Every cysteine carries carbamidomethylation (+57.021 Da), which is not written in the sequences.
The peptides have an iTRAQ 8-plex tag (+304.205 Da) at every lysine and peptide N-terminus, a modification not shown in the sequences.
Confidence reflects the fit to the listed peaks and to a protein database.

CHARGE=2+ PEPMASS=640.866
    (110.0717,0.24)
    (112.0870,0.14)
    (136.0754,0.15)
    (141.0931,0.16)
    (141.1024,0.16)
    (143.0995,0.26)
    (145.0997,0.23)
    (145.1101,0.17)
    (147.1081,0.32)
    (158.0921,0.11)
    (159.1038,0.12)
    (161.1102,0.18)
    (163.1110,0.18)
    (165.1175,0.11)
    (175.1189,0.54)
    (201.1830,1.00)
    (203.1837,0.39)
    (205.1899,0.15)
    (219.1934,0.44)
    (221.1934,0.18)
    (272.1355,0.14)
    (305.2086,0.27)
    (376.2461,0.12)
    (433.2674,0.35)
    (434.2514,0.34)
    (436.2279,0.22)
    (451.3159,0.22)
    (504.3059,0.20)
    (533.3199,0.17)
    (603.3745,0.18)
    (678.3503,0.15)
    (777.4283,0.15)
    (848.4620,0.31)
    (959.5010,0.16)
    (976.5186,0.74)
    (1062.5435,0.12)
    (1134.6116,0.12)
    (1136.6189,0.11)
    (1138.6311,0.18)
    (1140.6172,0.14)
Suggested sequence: QAVLEFNR
Confidence: confident
Competing matches: none
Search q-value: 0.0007
Stretches of unproven order: L4-E5, F6-N7
Explained peaks:
    (110.0717,0.24) <unknown>
    (112.0870,0.14) <R-NH3 immonium>
    (136.0754,0.15) <unknown>
    (141.0931,0.16) <unknown>
    (141.1024,0.16) <unknown>
    (143.0995,0.26) <unknown>
    (145.0997,0.23) <unknown>
    (145.1101,0.17) <unknown>
    (147.1081,0.32) <unknown>
    (158.0921,0.11) <y1-NH3>
    (159.1038,0.12) <unknown>
    (161.1102,0.18) <unknown>
    (163.1110,0.18) <unknown>
    (165.1175,0.11) <unknown>
    (175.1189,0.54) <y1>
    (201.1830,1.00) <unknown>
    (203.1837,0.39) <unknown>
    (205.1899,0.15) <unknown>
    (219.1934,0.44) <unknown>
    (221.1934,0.18) <unknown>
    (272.1355,0.14) <y2-NH3>
    (305.2086,0.27) <whole tag>
    (376.2461,0.12) <unknown>
    (433.2674,0.35) <b1>
    (434.2514,0.34) <unknown>
    (436.2279,0.22) <y3>
    (451.3159,0.22) <unknown>
    (504.3059,0.20) <b2>
    (533.3199,0.17) <unknown>
    (603.3745,0.18) <b3>
    (678.3503,0.15) <y5>
    (777.4283,0.15) <y6>
    (848.4620,0.31) <y7>
    (959.5010,0.16) <unknown>
    (976.5186,0.74) <unknown>
    (1062.5435,0.12) <unknown>
    (1134.6116,0.12) <unknown>
    (1136.6189,0.11) <unknown>
    (1138.6311,0.18) <unknown>
    (1140.6172,0.14) <unknown>

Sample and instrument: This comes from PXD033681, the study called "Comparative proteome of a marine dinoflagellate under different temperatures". Sample species: Prorocentrum donghaiense. Protease for the digest: trypsin. Data were collected with HCD fragmentation on Q Exactive.